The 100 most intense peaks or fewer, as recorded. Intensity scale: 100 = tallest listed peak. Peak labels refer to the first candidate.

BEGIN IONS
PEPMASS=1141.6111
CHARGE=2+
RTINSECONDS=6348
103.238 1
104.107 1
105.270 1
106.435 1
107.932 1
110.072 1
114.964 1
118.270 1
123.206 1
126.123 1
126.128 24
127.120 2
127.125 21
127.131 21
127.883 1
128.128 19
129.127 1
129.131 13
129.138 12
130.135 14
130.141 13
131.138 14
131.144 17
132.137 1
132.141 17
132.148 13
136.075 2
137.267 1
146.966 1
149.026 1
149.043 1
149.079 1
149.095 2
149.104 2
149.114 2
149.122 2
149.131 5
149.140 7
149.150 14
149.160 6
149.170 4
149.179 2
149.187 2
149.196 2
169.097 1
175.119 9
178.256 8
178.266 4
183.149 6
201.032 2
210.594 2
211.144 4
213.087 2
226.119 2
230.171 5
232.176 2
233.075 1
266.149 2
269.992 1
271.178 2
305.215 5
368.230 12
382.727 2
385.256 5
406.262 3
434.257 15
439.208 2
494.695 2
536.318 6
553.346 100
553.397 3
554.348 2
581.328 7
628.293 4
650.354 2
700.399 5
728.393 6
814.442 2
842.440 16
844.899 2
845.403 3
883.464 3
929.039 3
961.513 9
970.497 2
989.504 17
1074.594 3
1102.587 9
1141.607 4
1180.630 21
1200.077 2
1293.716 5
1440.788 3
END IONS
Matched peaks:
y_1: 175.119
y_3: 385.256
y_5: 553.346
y_8: 883.464
y_9: 970.497
y_11: 1180.630
y_12: 1293.716
y_13: 1440.788
b_1: 434.257
b_2: 581.328
b_3: 728.393
b_4: 842.440
b_5: 989.504
b_6: 1102.587
y_2-NH3: 271.178
y_3-NH3: 368.230
y_5-NH3: 536.318
a_1: 406.262
a_3: 700.399
a_4: 814.442
a_5: 961.513
a_6: 1074.594
parent++: 1141.607
internal PA: 169.097
internal LP-CO: 183.149
internal LP: 211.144
internal DP: 213.087
internal PAP: 266.149
internal PLSSQD: 628.293
cleaved tag: 305.215
reporter ion: 126.123
reporter ion: 126.128
reporter ion: 127.120
reporter ion: 127.125
reporter ion: 127.131
reporter ion: 128.128
reporter ion: 129.127
reporter ion: 129.131
reporter ion: 129.138
reporter ion: 130.135
reporter ion: 130.141
reporter ion: 131.138
reporter ion: 131.144
reporter ion: 132.137
reporter ion: 132.141
reporter ion: 132.148
y_5 13C: 554.348
Potential peptides:
1. [TMTpro]-EFFNFLPLSSQDPAPIR, probability 99%
Calculated monoisotopic mass: 2281.2068 Da
Precursor mass error: +0.4 ppm
Bond coverage: 11 of 16
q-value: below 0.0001
Protein: Propionyl-CoA carboxylase beta chain, mitochondrial (Pccb, Q99MN9)
Residues: 275-291
Organism: Mus musculus
Neutral mass: 2281.208 Da
Residues the ladder does not order: P7-L8, S10-D12, P13-A14, P15-I16

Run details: The specimen is from Mus musculus. The study asks how mutant CHCHD10 drives metabolic rewiring and the mitochondrial integrated stress response in the heart before bioenergetic failure. Heart tissue from CHCHD10 knock-in mutant mice and wild-type controls was profiled by proteomics. The sample: material: heart. enzyme=trypsin. For these measurements the instrument was Orbitrap Fusion Lumos and fragmentation was done by HCD.